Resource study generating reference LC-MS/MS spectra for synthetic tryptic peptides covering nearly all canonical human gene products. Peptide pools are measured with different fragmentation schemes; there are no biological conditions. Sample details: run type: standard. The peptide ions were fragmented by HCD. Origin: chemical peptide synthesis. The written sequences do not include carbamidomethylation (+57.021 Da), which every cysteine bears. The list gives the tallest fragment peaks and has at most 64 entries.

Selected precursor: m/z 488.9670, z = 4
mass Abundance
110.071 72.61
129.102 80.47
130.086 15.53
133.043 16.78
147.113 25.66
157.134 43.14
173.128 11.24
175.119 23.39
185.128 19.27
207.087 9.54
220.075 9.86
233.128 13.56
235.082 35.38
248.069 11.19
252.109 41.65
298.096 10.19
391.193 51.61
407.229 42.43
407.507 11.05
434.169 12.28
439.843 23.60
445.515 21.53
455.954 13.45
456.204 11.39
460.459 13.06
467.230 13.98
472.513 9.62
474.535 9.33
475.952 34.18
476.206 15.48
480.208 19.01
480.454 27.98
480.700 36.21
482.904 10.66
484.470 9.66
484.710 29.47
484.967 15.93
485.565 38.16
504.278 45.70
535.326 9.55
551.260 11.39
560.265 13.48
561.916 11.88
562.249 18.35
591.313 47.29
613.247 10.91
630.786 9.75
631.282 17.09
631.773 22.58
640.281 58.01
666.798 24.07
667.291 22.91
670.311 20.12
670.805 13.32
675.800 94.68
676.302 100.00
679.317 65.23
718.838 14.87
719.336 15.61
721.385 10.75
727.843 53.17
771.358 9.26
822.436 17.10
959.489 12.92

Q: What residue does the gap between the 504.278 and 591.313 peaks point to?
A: Difference 87.035, in line with serine (S) (residue mass 87.032).

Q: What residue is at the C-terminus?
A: Arginine (R)

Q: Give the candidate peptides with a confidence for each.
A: NHCSPPERSCHSLSER (0.99)

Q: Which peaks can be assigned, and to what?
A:
- imm(H), 110.071
- imm(C(cam)), 133.043
- y1, 175.119
- b2-NH3, 235.082
- b2, 252.109
- y3, 391.193
- y15^4+, 460.459
- precursor-NH3^4+, 484.710
- y12^3+, 485.565
- y4, 504.278
- y5, 591.313
- b10^2+, 613.247
- y10^2+, 630.786
- y11-H2O^2+, 670.311
- y11-NH3^2+, 670.805
- y11^2+, 679.317
- y12-H2O^2+, 718.838
- y12-NH3^2+, 719.336
- y12^2+, 727.843
- y13^2+, 771.358